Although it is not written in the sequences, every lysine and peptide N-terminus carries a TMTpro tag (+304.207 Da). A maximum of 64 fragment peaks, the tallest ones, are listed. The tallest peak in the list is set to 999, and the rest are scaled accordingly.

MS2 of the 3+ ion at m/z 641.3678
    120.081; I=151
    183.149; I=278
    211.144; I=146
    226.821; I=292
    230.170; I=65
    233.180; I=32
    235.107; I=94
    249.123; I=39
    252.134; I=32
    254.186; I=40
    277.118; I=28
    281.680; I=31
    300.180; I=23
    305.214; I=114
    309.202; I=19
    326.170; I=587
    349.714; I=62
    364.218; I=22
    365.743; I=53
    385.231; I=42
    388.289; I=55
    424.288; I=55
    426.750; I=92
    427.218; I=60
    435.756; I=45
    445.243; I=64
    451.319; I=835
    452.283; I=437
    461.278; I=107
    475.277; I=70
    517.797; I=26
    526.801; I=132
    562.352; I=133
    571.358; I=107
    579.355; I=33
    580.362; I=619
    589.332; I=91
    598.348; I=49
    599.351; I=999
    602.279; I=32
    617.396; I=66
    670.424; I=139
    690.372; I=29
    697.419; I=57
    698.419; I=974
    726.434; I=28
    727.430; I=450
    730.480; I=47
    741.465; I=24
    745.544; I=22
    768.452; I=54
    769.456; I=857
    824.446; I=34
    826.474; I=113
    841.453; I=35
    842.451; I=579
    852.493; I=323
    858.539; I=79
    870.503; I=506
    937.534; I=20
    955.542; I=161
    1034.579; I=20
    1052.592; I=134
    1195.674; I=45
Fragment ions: 451.319: y1 +K, 580.362: y2 +E, 727.430: y3 +F, 364.218: y3++, 842.451: y4 +D, 955.542: y5 +L, 1052.592: y6 +P, 526.801: y6++, 452.283: b1 +F, 599.351: b2 +F, 698.419: b3 +V, 769.456: b4 +A, 870.503: b5 +T, 1195.674: b8 +PLD, 562.352: y2-H2O, 281.680: y2-H2O++, 824.446: y4-H2O, 937.534: y5-H2O, 1034.579: y6-H2O, 517.797: y6-H2O++, 852.493: b5-H2O, 424.288: a1, 571.358: a2, 670.424: a3, 741.465: a4, 183.149: internal PL-CO, 211.144: internal PL, 249.123: internal FE-CO, 277.118: internal FE, 326.170: internal PLD, 427.218: internal TPLD, 602.279: internal PLDFE, 120.081: immonium F, 305.214: tag ion
Proposed sequence: FFVATPLDFEK (prob. 0.99)
Modifications: only the fixed ones | Chemical formula: C81[13C]14H142N14[15N]4O23 | Calculated mass: 1921.0846 Da | Precursor error: -1.6 ppm | Intensity explained: 83% | Cleavages seen: 10 of 10

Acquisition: Taxon: Bdellovibrio bacteriovorus HD100. Conditions of this sample: strain: HD100 and K-12 MG1655; material: cell pellet; genotype: wild type; medium: Ca/HEPES buffer. Proteins were cut into peptides with trypsin. Acquisition was done on Orbitrap Fusion Lumos.